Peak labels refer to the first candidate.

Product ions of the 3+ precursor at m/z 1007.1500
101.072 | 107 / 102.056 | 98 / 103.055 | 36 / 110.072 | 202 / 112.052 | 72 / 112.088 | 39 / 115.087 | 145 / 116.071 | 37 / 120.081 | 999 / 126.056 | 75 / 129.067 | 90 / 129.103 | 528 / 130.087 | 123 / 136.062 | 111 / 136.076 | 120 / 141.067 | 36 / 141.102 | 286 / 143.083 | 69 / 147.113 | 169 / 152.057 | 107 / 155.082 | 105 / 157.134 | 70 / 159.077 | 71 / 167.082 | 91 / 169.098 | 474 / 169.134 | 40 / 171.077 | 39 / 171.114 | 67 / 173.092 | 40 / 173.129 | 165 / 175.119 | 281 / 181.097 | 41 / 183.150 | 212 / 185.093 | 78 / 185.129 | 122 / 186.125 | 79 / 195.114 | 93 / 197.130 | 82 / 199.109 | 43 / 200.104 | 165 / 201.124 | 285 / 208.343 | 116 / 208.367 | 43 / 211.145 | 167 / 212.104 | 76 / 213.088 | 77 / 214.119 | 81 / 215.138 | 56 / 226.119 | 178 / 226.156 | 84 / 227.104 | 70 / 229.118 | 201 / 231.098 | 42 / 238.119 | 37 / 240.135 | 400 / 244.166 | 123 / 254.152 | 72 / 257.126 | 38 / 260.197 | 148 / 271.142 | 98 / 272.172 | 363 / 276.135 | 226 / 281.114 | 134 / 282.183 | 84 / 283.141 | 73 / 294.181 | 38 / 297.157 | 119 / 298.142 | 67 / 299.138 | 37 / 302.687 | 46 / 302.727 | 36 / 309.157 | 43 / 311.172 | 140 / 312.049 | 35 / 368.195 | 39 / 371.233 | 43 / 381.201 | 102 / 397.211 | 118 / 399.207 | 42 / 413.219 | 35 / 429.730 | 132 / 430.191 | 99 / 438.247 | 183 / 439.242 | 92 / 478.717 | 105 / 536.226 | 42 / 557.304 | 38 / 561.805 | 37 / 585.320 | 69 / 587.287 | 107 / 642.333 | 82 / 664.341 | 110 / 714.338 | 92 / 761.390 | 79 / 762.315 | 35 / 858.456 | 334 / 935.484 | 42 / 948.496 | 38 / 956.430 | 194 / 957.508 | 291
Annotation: y1 +R 175.12, y2 +P 272.17, y4 +PS(ph) 536.23, y6 +PE 762.32, y7++ +P 430.19, y8 +P 956.43, y8++ 478.72, b2 +FQ 276.14, b5 +LPA 557.30, y4-H3PO4 438.25, y6-H3PO4 664.34, y7-H3PO4 761.39, y7-H3PO4++ 381.20, y8-H3PO4 858.46, y8-H3PO4++ 429.73, int(LPA) 282.18, int(PALD) 397.21, imm. Q 101.07, imm. E 102.06, imm. R-NH3 112.09, imm. F 120.08
Suggested sequence: FQLPALDFSFAPLTEGTDIPPPEPS(ph)PR
Estimated probability: 0.90
Molecular formula: C137H204N31O44P; Calculated monoisotopic mass: 3018.4416 Da; Explained intensity: 31%; Bond coverage: 8 of 26; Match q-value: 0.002; Protein: Uncharacterized protein (NCU00654, Q7SHZ8); Organism: Neurospora crassa; Measured neutral mass: 3018.428 Da; Order taken from the database: F1-Q2, L3-A5, L6-I19, P22-E23, P24-S25

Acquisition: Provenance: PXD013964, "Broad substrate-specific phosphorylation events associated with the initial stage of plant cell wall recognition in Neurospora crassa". Sampled organism(s): Neurospora crassa. Proteins were subjected to digestion with trypsin. Run on Q Exactive.